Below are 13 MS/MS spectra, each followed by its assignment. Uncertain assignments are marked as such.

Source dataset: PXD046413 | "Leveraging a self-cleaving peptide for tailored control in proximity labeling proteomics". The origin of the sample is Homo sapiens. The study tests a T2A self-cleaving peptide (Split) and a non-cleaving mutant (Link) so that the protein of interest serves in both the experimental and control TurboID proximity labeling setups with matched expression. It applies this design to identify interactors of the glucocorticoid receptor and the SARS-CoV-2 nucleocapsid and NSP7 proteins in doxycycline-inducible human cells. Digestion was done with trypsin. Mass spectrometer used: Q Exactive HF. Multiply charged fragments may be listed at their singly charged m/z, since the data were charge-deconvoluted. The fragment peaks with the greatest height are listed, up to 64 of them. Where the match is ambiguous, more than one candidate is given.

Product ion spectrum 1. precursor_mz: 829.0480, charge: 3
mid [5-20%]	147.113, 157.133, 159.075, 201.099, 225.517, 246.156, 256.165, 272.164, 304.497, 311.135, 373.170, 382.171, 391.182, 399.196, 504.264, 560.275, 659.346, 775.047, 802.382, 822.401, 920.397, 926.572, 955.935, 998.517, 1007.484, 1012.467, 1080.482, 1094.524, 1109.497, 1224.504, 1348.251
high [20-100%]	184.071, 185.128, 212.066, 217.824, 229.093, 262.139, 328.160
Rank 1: NNVAIAVTYNHDGSYSM(ox)QIEDK - 0.90
Calculated mass: 2484.1227 Da
Precursor error: -0.2 ppm
Matched intensity: 60%
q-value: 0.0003
Order taken from the database: I5-Q18
Ions assigned: 147.113 -> y1; 157.133 -> internal AI-CO; 185.128 -> internal AI; 201.099 -> a2; 212.066 -> b2-NH3; 229.093 -> b2; 256.165 -> internal AIA; 262.139 -> y2; 311.135 -> b3-NH3; 328.160 -> b3; 373.170 -> y3-H2O; 382.171 -> b4-NH3; 391.182 -> y3; 399.196 -> b4; 504.264 -> y4

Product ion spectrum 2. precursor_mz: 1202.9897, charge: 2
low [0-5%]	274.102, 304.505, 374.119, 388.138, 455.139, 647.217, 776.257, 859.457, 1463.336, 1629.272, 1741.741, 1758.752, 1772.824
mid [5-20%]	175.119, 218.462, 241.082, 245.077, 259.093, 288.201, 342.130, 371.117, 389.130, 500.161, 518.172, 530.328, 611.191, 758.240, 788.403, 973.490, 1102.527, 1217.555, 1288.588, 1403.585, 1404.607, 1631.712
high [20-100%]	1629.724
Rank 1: TGDDEEEPEDADENAEEELLR - 0.99
Calculated mass: 2403.9674 Da
Precursor error: -1.1 ppm
Matched intensity: 77%
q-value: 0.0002
Order taken from the database: T1-D3, P8-D10, E18-L19
Ions assigned: 175.119 -> y1; 241.082 -> internal EE-H2O; 245.077 -> internal DE; 259.093 -> internal EE; 274.102 -> b3; 288.201 -> y2; 342.130 -> internal PED; 371.117 -> b4-H2O; 374.119 -> internal DEE; 389.130 -> b4; 500.161 -> b5-H2O; 518.172 -> b5; 530.328 -> y4; 647.217 -> b6; 758.240 -> b7-H2O; 776.257 -> b7; 788.403 -> y6; 859.457 -> y7; 973.490 -> y8; 1102.527 -> y9; 1217.555 -> y10; 1288.588 -> y11; 1629.724 -> y14; 1741.741 -> y15-NH3; 1758.752 -> y15

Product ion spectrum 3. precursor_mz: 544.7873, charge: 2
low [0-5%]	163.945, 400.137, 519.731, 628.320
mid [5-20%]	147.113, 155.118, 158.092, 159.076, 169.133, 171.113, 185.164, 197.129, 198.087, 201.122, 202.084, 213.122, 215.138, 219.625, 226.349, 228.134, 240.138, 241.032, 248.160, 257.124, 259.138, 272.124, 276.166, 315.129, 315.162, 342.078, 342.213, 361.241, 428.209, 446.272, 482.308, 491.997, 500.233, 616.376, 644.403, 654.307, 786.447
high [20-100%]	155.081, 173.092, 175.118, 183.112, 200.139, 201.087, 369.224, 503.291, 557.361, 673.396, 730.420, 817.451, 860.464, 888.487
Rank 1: AEASGGLGGLTR - 0.99
Calculated mass: 1087.5622 Da
Precursor error: -2.0 ppm
Matched intensity: 62%
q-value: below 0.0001
Order taken from the database: A1-E2, G9-L10
Ions assigned: 158.092 -> y1-NH3; 159.076 -> internal AS; 171.113 -> internal GL; 173.092 -> a2; 175.118 -> y1; 197.129 -> internal LT-H2O; 201.087 -> b2; 202.084 -> internal SGG; 215.138 -> internal LT; 228.134 -> internal GGL; 259.138 -> y2-NH3; 272.124 -> b3; 276.166 -> y2; 446.272 -> y4; 503.291 -> y5; 616.376 -> y6; 673.396 -> y7; 730.420 -> y8; 817.451 -> y9; 888.487 -> y10

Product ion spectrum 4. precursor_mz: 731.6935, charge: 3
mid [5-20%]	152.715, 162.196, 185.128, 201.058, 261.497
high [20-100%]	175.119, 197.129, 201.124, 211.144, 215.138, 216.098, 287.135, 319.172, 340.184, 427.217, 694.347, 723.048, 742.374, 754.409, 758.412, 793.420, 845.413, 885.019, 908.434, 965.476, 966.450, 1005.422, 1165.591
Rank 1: SQAPLESSLDSLGDVFLDSGR - 0.90
Calculated mass: 2192.0597 Da
Precursor error: -0.5 ppm
Matched intensity: 56%
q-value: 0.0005
Order taken from the database: S1-Q2, P4-D10, S11-L12, G13-D14, F16-D18, S19-G20
Ions assigned: 175.119 -> y1; 201.124 -> internal SL; 211.144 -> internal PL; 216.098 -> b2; 287.135 -> b3; 319.172 -> y3; 340.184 -> internal PLE; 427.217 -> internal PLES; 694.347 -> y6; 793.420 -> y7; 965.476 -> y9; 1165.591 -> y11

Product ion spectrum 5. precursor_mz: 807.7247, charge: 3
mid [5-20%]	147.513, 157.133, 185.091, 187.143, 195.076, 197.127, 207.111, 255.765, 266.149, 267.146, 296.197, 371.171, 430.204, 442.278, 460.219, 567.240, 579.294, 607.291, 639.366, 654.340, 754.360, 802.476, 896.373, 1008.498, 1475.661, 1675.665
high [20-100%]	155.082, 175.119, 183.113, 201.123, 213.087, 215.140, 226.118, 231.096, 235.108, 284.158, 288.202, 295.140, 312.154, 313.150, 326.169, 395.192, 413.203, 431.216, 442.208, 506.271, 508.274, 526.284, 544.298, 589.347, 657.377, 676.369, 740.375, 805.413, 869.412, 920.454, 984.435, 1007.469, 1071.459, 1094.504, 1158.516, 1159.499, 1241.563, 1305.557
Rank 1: ETVTILPGASFFSSDESFAM(ox)IR - 0.99
Calculated mass: 2420.1570 Da
Precursor error: -1.9 ppm
Matched intensity: 58%
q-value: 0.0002
Order taken from the database: E1-T2, V3-T4, P7-F11, S17-F18, A19-M20
Ions assigned: 175.119 -> y1; 213.087 -> b2-H2O; 226.118 -> internal PGA; 231.096 -> b2; 288.202 -> y2; 312.154 -> b3-H2O; 313.150 -> internal PGAS; 413.203 -> b4-H2O; 431.216 -> b4; 442.278 -> y4-CH4SO; 460.219 -> internal PGASF; 506.271 -> y4; 526.284 -> b5-H2O; 544.298 -> b5; 639.366 -> b6-H2O; 657.377 -> b6; 676.369 -> y6-CH4SO; 740.375 -> y6; 805.413 -> y7-CH4SO; 869.412 -> y7; 984.435 -> y8; 1007.469 -> y9-CH4SO; 1071.459 -> y9; 1094.504 -> y10-CH4SO; 1158.516 -> y10; 1241.563 -> y11-CH4SO; 1305.557 -> y11; 1475.661 -> y13-CH4SO

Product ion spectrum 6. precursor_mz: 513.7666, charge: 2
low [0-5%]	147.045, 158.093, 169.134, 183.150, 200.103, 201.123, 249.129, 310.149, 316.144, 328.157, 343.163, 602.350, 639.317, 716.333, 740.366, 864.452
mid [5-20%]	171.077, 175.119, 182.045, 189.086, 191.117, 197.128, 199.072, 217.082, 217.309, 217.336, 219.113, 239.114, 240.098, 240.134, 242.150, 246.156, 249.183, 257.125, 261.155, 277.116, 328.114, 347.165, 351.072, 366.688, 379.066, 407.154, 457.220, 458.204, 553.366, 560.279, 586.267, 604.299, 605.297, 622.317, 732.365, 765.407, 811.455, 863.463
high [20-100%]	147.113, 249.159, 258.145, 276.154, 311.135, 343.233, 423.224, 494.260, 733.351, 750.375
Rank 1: YLQQAFEK - 0.99
Calculated mass: 1025.5182 Da
Precursor error: +0.4 ppm
Matched intensity: 55%
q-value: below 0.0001
Order taken from the database: none
Ions assigned: 147.113 -> y1; 191.117 -> internal AF-CO; 200.103 -> internal QA; 219.113 -> internal AF; 242.150 -> internal LQ; 249.159 -> a2; 257.125 -> internal QQ; 258.145 -> y2-H2O; 276.154 -> y2; 277.116 -> internal FE; 366.688 -> y6-H2O(2+); 423.224 -> y3; 494.260 -> y4; 604.299 -> b5; 605.297 -> y5-NH3; 622.317 -> y5; 732.365 -> y6-H2O; 733.351 -> y6-NH3; 750.375 -> y6; 863.463 -> y7

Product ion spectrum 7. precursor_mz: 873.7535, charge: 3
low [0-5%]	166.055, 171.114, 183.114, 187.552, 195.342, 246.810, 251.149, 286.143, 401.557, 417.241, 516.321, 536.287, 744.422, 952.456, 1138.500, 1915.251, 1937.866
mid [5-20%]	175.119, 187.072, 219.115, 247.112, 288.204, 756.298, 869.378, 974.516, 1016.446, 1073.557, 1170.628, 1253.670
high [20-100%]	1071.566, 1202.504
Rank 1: M[+15.9949]FTC[+71.0371]WWSYLRSTLAAVPGEASR - 0.30; else QMKLGLVSPESMDNYSHFHELR isolated at M+1 - 0.20; else another sequence or form - 0.50
More than one peptide fits the precursor and some of the fragments.
Ions assigned (top candidate): 171.114 -> internal AV; 175.119 -> y1; 187.072 -> internal GE; 536.287 -> y11(2+); 756.298 -> b5; 1071.566 -> y11

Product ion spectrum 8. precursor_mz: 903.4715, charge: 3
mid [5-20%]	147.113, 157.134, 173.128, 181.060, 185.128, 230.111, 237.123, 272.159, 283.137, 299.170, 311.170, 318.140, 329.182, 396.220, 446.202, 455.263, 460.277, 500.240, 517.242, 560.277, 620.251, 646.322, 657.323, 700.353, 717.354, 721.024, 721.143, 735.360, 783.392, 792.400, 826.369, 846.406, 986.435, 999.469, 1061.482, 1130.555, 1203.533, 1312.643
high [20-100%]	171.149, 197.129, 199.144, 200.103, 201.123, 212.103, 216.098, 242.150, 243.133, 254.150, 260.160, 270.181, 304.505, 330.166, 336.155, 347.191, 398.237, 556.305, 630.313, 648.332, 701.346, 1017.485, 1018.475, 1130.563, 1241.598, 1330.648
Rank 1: VVAQGTGSTTDLEAALSIAQTYALSQL - 0.90
Calculated mass: 2707.3916 Da
Precursor error: +0.4 ppm
Matched intensity: 65%
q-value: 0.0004
Order taken from the database: G7-S8, T9-D11, E13-A14, A15-A23, Q26-L27
Ions assigned: 157.134 -> internal AL-CO; 171.149 -> a2; 173.128 -> internal LS-CO; 185.128 -> internal AL; 199.144 -> b2; 200.103 -> internal AQ; 201.123 -> internal LS; 212.103 -> internal QT-H2O; 216.098 -> internal SQ; 230.111 -> internal QT; 242.150 -> y2-H2O; 243.133 -> y2-NH3; 254.150 -> internal ALS-H2O; 260.160 -> y2; 270.181 -> b3; 272.159 -> internal ALS; 299.170 -> internal VAQ; 329.182 -> y3-H2O; 330.166 -> y3-NH3; 336.155 -> internal TYA; 347.191 -> y3; 398.237 -> b4; 455.263 -> b5; 460.277 -> y4; 556.305 -> b6; 700.353 -> b8; 783.392 -> b9-H2O; 999.469 -> b11-H2O; 1017.485 -> b11; 1130.563 -> b12; 1241.598 -> b13-H2O; 1312.643 -> b14-H2O; 1330.648 -> b14

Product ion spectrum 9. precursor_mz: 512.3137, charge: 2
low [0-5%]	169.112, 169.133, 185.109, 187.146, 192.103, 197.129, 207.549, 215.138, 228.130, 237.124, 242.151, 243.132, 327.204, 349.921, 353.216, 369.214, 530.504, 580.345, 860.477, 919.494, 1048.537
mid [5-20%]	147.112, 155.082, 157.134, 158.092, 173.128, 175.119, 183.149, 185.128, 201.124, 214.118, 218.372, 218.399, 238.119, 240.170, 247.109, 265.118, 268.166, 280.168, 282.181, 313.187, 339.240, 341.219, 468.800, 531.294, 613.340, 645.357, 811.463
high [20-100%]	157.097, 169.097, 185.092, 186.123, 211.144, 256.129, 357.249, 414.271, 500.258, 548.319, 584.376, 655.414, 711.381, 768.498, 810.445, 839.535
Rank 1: SPAIAAVGPIK - 0.99
Calculated mass: 1022.6124 Da
Precursor error: +0.4 ppm
Matched intensity: 67%
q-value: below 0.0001
Order taken from the database: A6-V7, P9-I10
Ions assigned: 147.112 -> y1; 155.082 -> internal GP; 157.097 -> a2; 157.134 -> internal AI-CO; 169.097 -> internal PA; 183.149 -> internal PI-CO; 185.092 -> b2; 185.128 -> internal AI; 211.144 -> internal PI; 238.119 -> b3-H2O; 242.151 -> internal AAV; 256.129 -> b3; 268.166 -> internal GPI; 282.181 -> internal PAI; 327.204 -> internal AIAA; 339.240 -> y3-H2O; 341.219 -> a4; 353.216 -> internal PAIA; 357.249 -> y3; 369.214 -> b4; 414.271 -> y4; 468.800 -> y10(2+); 584.376 -> y6; 655.414 -> y7; 768.498 -> y8; 839.535 -> y9

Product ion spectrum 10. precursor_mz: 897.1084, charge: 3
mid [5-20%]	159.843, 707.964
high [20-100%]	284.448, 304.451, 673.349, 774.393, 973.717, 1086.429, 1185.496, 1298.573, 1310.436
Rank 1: KPEDSPSDDDVLIVYELTPTAEQK - 0.60; else another sequence or form - 0.40
Ions assigned: 673.349 -> y6; 774.393 -> y7; 1086.429 -> b10; 1185.496 -> b11; 1298.573 -> b12

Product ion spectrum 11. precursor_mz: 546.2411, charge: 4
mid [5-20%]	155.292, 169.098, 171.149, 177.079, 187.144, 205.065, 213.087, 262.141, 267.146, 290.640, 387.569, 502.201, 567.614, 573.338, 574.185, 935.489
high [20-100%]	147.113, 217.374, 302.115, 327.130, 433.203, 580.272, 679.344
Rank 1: DM[+15.9949]EYC[+71.0371]ATLDGFAVVFNDGK - 0.60; else another sequence or form - 0.40
Ions assigned: 147.113 -> y1; 290.640 -> y5(2+); 433.203 -> y4; 580.272 -> y5; 679.344 -> y6

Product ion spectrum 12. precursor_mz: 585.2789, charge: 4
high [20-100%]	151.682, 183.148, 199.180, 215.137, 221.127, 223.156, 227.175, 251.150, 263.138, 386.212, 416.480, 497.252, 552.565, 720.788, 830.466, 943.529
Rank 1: ENPRTPC[+71.0371]VQQDDPRASSPNR - 0.60; else another sequence or form - 0.40
Ions assigned: 386.212 -> y3; 497.252 -> b4

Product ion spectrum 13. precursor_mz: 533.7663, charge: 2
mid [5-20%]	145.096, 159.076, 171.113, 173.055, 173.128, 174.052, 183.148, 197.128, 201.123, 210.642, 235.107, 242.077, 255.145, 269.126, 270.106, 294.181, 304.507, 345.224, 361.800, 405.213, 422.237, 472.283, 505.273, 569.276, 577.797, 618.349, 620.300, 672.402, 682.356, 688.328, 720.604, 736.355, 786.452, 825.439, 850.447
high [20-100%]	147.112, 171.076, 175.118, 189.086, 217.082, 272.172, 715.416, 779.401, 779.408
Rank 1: TDAPLM(ox)QFK - 0.99
Calculated mass: 1065.5165 Da
Precursor error: +1.5 ppm
Matched intensity: 48%
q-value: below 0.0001
Order taken from the database: T1-D2
Ions assigned: 147.112 -> y1; 189.086 -> a2; 217.082 -> b2; 270.106 -> b3-H2O; 294.181 -> y2; 405.213 -> y3-NH3; 422.237 -> y3; 505.273 -> y4-CH4SO; 569.276 -> y4; 682.356 -> y5; 715.416 -> y6-CH4SO; 779.408 -> y6; 786.452 -> y7-CH4SO; 850.447 -> y7